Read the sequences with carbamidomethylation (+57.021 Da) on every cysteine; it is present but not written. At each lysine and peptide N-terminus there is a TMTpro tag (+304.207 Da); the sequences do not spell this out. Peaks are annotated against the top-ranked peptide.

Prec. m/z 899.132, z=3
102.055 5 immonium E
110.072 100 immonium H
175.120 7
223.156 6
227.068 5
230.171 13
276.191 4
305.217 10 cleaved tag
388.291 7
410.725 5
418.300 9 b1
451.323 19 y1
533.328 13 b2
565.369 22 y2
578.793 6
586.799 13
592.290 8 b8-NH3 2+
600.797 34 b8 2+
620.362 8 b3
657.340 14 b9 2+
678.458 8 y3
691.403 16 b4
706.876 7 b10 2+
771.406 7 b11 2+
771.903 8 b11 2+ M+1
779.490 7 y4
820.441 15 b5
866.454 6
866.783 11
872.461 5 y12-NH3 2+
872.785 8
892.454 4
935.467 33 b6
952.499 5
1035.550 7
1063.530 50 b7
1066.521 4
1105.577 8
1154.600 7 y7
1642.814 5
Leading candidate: LDSAEDQHLVEMEDTLNK [99%]
PTMs: only the fixed ones
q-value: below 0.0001
Taxon: Mus musculus
Measured neutral mass: 2694.374 Da

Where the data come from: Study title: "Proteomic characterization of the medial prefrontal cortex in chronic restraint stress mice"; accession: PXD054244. Taxonomy: Mus musculus. Conditions of this sample: material: medial prefrontal cortex. The proteins had been digested by trypsin. Data acquired on Orbitrap Fusion Lumos.